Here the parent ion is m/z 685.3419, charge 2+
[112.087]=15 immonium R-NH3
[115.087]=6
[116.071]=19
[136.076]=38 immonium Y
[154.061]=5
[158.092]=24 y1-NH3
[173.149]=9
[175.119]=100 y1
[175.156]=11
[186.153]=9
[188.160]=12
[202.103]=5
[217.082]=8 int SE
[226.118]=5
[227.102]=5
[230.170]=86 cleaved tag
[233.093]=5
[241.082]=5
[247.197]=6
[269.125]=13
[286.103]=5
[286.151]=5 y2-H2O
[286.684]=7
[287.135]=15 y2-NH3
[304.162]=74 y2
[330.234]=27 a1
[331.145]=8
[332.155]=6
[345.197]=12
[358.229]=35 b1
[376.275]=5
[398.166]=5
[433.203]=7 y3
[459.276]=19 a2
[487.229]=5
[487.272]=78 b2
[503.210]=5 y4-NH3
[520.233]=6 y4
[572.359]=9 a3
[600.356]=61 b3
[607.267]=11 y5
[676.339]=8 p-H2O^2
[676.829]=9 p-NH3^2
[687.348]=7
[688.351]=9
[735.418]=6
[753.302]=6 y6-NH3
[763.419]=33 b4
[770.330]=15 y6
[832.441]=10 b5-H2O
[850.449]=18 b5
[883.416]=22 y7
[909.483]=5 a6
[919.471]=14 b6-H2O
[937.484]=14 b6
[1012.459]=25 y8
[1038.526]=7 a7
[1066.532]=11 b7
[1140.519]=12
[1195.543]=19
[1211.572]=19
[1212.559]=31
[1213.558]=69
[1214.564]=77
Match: [TMT6plex]-QEIYSSEER, 99%
Modifications: a TMT 6/10/11-plex tag on the N-terminus
Molecular formula: C55[13C]4H93N14[15N]O22
Theoretical neutral mass: 1368.6724 Da
Share of listed intensity explained: 66%
Bond coverage: 8 of 8
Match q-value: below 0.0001
Protein match: Transferrin receptor protein 2 (TFR2, Q9UP52)
Location: 690-698

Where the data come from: Species: Homo sapiens. Conditions of this sample: strain: HUDEP2; material: cells; mixed conditions: wild type and HBB knockout. For digestion, trypsin was used. Instrument = LTQ Orbitrap; fragmentation = HCD.